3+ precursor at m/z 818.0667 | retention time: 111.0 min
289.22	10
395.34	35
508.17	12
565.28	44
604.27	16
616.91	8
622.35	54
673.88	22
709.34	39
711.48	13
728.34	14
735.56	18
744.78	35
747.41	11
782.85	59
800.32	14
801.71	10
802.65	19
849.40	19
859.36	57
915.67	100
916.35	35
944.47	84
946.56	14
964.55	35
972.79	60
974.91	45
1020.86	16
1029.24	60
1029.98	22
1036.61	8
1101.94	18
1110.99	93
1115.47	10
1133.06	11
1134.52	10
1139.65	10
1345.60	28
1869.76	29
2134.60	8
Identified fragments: 395.34: y3 +YGR | 508.17: y4 +L | 565.28: y5 +G | 622.35: y6 +G | 735.56: y7 +L | 849.40: y9 +GG | 964.55: y10 +D | 974.91: y23++ | 604.27: b7 | 673.88: b17++ | 709.34: b18++ +A | 744.78: b19++ +A | 802.65: b20++ +D | 859.36: b22++ +GG | 915.67: b23++ +L | 944.47: b24++ +G | 972.79: b25++ +G | 1029.24: b26++ +L | 1110.99: b27++ +Y | 1139.65: b28++ +G | 946.56: y10-H2O | 1115.47: b14-H2O | 1869.76: b24-H2O | 1101.94: b27-H2O++
Candidate: GGYGGLVGGSDAAAAAAAADGGLGGLYGR, probable, 90%
PTMs: none
Calculated mass: 2451.1779 Da
Matched intensity: 77%
Cleavages seen: 13 of 28
Organism: Trichonephila clavipes
Measured neutral mass: 2451.178 Da
Order not shown by the fragments: G1-L6, G8-A17

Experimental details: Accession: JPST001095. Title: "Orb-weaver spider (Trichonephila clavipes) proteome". The sample under study is from Trichonephila clavipes. Protein cleavage by trypsin. Instrument: LTQ Orbitrap. Fragments were measured at unit resolution, so match them within 0.5 m/z.